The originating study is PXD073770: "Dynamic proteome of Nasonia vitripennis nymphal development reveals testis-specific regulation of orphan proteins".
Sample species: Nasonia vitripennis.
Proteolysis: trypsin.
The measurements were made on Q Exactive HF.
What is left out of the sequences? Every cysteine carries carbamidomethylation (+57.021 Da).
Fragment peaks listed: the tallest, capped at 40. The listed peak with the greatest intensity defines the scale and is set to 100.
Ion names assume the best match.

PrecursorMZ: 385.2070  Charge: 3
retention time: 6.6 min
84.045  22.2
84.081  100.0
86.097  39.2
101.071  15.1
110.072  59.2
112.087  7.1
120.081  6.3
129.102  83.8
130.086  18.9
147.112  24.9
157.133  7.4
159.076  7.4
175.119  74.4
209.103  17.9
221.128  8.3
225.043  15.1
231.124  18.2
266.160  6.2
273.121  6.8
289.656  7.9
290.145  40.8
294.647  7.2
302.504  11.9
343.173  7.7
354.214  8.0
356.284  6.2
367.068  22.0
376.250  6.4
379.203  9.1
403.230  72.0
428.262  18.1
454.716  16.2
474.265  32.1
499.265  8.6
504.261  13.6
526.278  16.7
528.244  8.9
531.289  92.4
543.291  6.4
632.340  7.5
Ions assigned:
175.119	y1
290.145	y2
403.230	y3
474.265	y4
531.289	y5
632.340	y6
266.160	b2
273.121	y2-NH3
504.261	b5-H2O
379.203	prec-H2O^3
159.076	internal GT
209.103	internal HA
84.045	Imm-Q-NH3
84.081	Imm-K-NH3
86.097	Imm-L/I
101.071	Imm-Q
110.072	Imm-H
112.087	Imm-R-NH3
Proposed sequence: KHAQGTGAIDR [99%]
Mods: none
Elemental formula: C47H80N18O16
Share of listed intensity explained: 65%
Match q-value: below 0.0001
Protein match: Cytochrome P450 (100117544, A0A7M6UP79)
Observed mass: 1152.599 Da